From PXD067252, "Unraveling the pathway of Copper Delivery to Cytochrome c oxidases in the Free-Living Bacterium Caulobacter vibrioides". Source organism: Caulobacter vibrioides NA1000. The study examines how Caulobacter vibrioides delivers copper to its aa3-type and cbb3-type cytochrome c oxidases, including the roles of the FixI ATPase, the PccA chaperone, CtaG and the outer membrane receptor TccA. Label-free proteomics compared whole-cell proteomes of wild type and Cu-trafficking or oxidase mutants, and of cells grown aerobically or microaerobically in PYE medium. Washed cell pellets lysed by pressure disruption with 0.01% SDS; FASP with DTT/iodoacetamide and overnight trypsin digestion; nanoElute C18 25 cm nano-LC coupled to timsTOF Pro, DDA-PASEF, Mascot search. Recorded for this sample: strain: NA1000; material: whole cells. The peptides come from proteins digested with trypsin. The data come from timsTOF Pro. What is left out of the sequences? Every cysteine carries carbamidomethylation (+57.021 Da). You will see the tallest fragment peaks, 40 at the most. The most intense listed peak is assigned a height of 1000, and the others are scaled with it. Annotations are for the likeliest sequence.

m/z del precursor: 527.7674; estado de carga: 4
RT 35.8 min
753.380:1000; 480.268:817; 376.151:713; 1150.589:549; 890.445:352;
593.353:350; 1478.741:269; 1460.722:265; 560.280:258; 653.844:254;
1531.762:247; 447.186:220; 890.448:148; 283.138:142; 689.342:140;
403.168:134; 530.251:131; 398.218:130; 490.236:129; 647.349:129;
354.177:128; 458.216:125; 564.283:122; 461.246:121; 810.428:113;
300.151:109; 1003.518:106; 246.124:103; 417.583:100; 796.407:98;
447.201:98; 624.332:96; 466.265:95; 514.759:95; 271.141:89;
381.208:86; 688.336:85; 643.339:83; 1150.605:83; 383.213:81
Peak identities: 753.380 [y6]; 480.268 [y4]; 376.151 [b3]; 1150.589 [y9]; 890.445 [y7]; 593.353 [y5]; 1460.722 [y13-NH3]; 560.280 [b5]; 653.844 [y11 2+]; 1531.762 [y14-NH3]; 398.218 [internal FLH]; 810.428 [y15 2+]; 1003.518 [y8]; 624.332 [b7-CH4SO]; 271.141 [internal NGV]; 688.336 [b7]; 383.213 [y3]
Suggested sequence: LM[+15.9949]DLAAGNGVFLHCLPAHR
Confidence: high
Other candidates: none close
From protein: Ornithine carbamoyltransferase (argF, Q9A653)
Protein positions: 254-272
Taxon: Caulobacter vibrioides
Precursor neutral mass: 2107.040 Da